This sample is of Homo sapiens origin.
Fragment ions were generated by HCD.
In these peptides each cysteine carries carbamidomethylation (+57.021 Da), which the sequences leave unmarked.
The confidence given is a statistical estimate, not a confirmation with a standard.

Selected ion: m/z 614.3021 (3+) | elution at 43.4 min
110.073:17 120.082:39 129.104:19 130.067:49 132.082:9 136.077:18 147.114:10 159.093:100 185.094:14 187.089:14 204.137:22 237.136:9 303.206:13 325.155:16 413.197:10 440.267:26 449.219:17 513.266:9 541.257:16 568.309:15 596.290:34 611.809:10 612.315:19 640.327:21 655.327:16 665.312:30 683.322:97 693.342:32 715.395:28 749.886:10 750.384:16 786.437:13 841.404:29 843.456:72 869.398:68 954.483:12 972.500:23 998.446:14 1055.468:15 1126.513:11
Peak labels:
110.073 → H immonium
120.082 → F immonium
129.104 → y1-H2O
136.077 → Y immonium
147.114 → y1
159.093 → W immonium
204.137 → y2
237.136 → HV internal
303.206 → y3
413.197 → FQH internal
440.267 → y4
449.219 → b3
596.290 → b4
655.327 → a5
665.312 → b5-H2O
683.322 → b5
715.395 → y6
786.437 → y7
841.404 → a6
843.456 → y8
869.398 → b6
954.483 → y9-H2O
972.500 → y9
998.446 → b7
1055.468 → b8
1126.513 → b9
Best candidate: REYFSWEGAFQHVGK
Confidence: 99%
Other possibilities: nothing close
Taxon: Homo sapiens
Order taken from the database: R1-Y3, F10-Q11